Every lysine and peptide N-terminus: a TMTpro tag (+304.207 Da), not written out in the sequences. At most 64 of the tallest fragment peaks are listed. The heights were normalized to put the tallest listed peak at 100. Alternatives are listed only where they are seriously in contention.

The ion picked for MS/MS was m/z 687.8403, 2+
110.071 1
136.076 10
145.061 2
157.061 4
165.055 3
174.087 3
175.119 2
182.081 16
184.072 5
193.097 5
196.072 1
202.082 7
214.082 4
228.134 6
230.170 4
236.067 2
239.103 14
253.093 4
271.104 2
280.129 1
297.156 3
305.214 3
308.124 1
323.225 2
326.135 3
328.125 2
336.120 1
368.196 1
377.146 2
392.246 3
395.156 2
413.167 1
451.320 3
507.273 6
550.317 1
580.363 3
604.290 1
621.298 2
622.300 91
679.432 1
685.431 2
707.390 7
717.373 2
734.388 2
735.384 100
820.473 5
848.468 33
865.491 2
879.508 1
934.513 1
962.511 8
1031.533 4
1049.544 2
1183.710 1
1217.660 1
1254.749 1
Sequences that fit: {"SDDIINSSGY": "99%"}
Mods: only the fixed ones
Precursor error: +1.8 ppm
Bond coverage: 9 of 9
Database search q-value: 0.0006
Protein's organism: Mus musculus
Precursor neutral mass: 1373.666 Da
Fragment annotation: 182.081 y1 | 239.103 y2 | 326.135 y3 | 413.167 y4 | 392.246 b1 | 507.273 b2 | 622.300 b3 | 735.384 b4 | 848.468 b5 | 962.511 b6 | 1049.544 b7 | 308.124 y3-H2O | 395.156 y4-H2O | 604.290 b3-H2O | 717.373 b4-H2O | 1031.533 b7-H2O | 707.390 a4 | 820.473 a5 | 934.513 a6 | 145.061 internal SG | 174.087 internal NS-CO | 184.072 internal NS-H2O | 202.082 internal NS | 228.134 internal IN | 136.076 Imm-Y | 305.214 tag ion

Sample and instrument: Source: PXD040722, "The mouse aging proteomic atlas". In terms of species, the sample is from Mus musculus. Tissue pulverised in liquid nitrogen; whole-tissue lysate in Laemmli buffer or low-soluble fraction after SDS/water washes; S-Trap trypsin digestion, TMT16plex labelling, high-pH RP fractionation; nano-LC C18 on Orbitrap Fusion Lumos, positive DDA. Conditions of this sample: strain: C57BL/6J; genotype: wild type; mixed in run: ages 6, 15, 24 and 30 months. The protease here was trypsin. Instrument for these spectra: Orbitrap Fusion Lumos.